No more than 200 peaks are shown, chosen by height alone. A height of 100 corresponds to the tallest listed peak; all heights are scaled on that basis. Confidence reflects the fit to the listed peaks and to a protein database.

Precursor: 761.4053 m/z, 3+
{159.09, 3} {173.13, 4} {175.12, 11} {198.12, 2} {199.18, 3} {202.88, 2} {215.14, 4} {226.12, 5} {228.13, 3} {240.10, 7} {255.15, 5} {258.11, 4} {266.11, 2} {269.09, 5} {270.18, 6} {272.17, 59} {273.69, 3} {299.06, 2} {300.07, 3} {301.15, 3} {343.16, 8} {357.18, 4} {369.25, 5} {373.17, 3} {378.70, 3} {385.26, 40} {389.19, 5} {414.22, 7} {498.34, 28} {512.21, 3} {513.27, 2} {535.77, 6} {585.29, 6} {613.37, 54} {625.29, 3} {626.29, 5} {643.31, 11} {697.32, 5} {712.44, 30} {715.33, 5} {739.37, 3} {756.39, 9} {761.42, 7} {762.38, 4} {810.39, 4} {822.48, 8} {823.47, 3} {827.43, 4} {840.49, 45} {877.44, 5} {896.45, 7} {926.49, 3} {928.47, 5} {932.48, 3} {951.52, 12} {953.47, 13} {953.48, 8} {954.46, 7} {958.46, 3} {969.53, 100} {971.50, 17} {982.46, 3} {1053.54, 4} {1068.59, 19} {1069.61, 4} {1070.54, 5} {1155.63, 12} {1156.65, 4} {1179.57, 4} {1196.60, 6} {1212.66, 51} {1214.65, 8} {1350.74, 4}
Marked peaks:
- 175.12: y1 +R
- 272.17: y2 +P
- 385.26: y3 +L
- 498.34: y4 +I
- 613.37: y5 +D
- 712.44: y6 +V
- 840.49: y7 +Q
- 969.53: y8 +E
- 1068.59: y9 +V
- 1155.63: y10 +S
- 1212.66: y11 +G
- 643.31: b5
- 756.39: b6 +L
- 378.70: b6(2+)
- 827.43: b7 +A
- 414.22: b7(2+)
- 1070.54: b10 +SGV
- 535.77: b10(2+)
- 255.15: y2-17
- 822.48: y7-18
- 823.47: y7-17
- 951.52: y8-18
- 1350.74: y13-18
- 625.29: b5-18
- 626.29: b5-17
- 739.37: b6-17
- 810.39: b7-17
- 896.45: b8-18
- 953.47: b9-18
- 954.46: b9-17
- 1196.60: b12-18
- 215.14: a2
- 228.13: internal QV
- 240.10: internal EQ-18
- 258.11: internal EQ
- 301.15: internal EK[+43.0058]
- 343.16: internal NDL
- 357.18: internal VEQ
- 373.17: internal GSVE
Candidate: IEK[+43.0058]NDLASGVGSVEQVDILPR
Confidence: 85%
Precursor error: +1.2 ppm; Explained intensity: 80%; Bonds covered: 14 of 20; Observed mass: 2281.194 Da; Residues the ladder does not order: I1-D5, S8-V10

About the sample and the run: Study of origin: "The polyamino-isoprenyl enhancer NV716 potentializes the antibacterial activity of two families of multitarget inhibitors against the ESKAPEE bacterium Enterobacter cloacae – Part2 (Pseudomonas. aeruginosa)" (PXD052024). The origin of the sample is Pseudomonas aeruginosa BWHPSA046. Conditions of this sample: strain: PAO1; material: total cell lysate; extract: streptavidin enrichment of desthiobiotin-clicked proteins. The protease used was trypsin. Tandem mass spectra were obtained on Q Exactive Plus. Note that fragments of known charge are reported as if singly charged.